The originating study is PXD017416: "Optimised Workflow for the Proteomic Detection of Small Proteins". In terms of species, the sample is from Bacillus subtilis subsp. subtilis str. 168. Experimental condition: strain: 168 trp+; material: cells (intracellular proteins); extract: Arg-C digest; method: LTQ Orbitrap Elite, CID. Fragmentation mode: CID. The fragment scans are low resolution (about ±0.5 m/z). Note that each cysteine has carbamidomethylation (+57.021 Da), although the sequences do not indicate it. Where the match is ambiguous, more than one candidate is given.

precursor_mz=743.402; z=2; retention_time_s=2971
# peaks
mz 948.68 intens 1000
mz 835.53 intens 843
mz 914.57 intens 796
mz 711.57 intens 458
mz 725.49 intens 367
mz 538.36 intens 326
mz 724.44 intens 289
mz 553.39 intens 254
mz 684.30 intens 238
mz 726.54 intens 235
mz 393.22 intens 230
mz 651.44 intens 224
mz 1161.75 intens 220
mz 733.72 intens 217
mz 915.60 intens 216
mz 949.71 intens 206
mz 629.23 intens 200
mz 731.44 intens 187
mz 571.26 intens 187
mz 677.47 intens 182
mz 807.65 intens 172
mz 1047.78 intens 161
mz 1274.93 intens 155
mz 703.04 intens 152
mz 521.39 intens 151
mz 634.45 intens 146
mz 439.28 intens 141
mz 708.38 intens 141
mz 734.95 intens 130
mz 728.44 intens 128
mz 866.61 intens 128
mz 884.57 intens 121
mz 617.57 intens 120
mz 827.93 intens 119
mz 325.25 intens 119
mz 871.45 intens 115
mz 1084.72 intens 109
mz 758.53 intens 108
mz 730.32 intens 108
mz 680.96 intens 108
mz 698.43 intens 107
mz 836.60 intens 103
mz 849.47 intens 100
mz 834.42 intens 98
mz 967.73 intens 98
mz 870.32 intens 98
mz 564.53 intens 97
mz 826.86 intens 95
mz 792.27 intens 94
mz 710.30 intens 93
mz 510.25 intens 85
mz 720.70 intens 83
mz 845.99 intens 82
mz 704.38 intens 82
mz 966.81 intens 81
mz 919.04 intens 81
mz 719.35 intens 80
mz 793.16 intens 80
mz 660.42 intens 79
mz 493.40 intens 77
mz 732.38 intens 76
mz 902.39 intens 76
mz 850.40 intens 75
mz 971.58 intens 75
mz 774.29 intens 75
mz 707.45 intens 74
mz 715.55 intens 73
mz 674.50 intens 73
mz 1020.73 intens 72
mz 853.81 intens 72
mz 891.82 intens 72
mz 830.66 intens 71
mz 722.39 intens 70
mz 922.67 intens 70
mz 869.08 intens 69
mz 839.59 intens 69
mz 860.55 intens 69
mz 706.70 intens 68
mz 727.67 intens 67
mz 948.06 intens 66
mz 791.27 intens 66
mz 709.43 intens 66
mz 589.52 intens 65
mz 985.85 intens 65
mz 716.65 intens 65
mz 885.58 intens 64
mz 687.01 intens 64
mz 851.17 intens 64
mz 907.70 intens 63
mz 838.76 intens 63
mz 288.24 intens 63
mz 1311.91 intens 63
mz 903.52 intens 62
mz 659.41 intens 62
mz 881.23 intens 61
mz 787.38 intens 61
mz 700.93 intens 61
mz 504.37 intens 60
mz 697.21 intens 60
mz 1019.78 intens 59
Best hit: PNLNVISALM(ox)EIR
How sure: firm
PTMs: oxidation on M10
Theoretical neutral mass: 1484.8021 Da
Intensity explained: 33%
Bonds covered: 9 of 12
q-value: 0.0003
Source protein: Succinate dehydrogenase iron-sulfur subunit (sdhB, P08066)
Position in protein: 32-44
Observed mass: 1484.789 Da
Residues whose order the peaks leave open: P1-N2, S7-A8, M10-E11
Fragment matches: 288.24 y2; 325.25 b3; 439.28 b4; 521.39 b5-NH3; 538.36 b5; 564.53 y4; 634.45 b6-NH3; 651.44 b6; 659.41 y5-H2O; 660.42 y5-NH3; 677.47 y5; 731.44 y6-NH3; 732.38 y6-NH3 iso1; 835.53 y7; 836.60 y7 iso1; 922.67 b9; 948.68 y8; 949.71 y8 iso1; 1047.78 y9; 1161.75 y10; 1274.93 y11; 1311.91 b12